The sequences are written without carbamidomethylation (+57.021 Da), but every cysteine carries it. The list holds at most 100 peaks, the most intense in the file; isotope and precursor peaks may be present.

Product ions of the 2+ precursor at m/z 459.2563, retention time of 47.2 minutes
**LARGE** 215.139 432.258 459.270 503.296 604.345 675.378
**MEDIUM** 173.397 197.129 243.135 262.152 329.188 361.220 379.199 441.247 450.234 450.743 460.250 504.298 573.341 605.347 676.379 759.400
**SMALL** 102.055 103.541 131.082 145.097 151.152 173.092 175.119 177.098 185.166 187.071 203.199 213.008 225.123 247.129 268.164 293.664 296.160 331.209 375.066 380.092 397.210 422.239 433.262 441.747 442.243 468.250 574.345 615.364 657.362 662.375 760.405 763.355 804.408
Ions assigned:
mz,ion
675.378,y7
503.296,y5
432.258,y4
215.139,a2
604.345,y6
676.379,y7 isotope
605.347,y6 isotope
450.743,parent-NH3++
504.298,y5 isotope
361.220,y3
243.135,b2
262.152,y2
329.188,y7-H2O++
397.210,b4-H2O
173.092,AT internal
225.123,b2-H2O
433.262,y4 isotope
175.119,y1
145.097,AT-CO internal
468.250,b5-H2O
296.160,b3-H2O
102.055,a1
Possible sequences:
  ELATAAVSR (99%)
Modifications: none
Theoretical neutral mass: 916.4978 Da
Mass error: +0.3 ppm
Intensity explained: 57%
Backbone bonds with an ion: 7 of 8
From protein: Small ribosomal subunit protein uS3 (rpsC, A0A0D8FWT4)
Protein's organism: Ferrimicrobium acidiphilum
Measured neutral mass: 916.498 Da
Residues the ladder does not order: E1-L2

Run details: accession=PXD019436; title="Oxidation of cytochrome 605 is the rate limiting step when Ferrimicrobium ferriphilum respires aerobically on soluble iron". The origin of the sample is Ferrimicrobium acidiphilum DSM 19497. Sample conditions: run type: fraction series; strain: DSM 19497; material: cells; fraction: basic reverse phase fraction 01. Proteolysis: trypsin. Tandem mass spectra were obtained on Orbitrap Fusion by means of HCD fragmentation.